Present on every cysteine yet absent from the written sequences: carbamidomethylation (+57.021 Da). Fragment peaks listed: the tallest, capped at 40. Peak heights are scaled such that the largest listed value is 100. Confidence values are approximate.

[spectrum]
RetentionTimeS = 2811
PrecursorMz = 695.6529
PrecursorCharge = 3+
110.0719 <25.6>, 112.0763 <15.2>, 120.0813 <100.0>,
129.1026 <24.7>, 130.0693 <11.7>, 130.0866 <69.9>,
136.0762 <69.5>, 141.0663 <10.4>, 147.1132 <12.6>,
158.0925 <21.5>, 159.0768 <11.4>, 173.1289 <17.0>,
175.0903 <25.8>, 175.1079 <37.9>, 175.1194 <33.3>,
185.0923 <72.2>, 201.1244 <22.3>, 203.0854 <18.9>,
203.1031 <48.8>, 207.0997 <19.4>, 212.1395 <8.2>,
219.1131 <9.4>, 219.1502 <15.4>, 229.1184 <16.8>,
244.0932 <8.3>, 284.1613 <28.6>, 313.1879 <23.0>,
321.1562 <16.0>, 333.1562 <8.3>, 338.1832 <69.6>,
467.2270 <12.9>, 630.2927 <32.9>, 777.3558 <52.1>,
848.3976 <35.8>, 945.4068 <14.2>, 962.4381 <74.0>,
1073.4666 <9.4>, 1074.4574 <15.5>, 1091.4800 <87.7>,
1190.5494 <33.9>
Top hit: MAFVSAYSDHPAEAQDFAK (0.60) or anything else (0.40)
Ions assigned:
147.1132 y1
203.0854 b2
129.1026 y1-H2O
130.0866 y1-NH3
201.1244 y2-NH3
1091.4800 b10-H2O
175.0903 a2
110.0719 Imm-H
120.0813 Imm-F
136.0762 Imm-Y

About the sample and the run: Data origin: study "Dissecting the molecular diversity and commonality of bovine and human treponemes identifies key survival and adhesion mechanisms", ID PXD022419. Sample details: material: cell pellet. Proteins were subjected to digestion with trypsin. Acquisition was done on Q Exactive.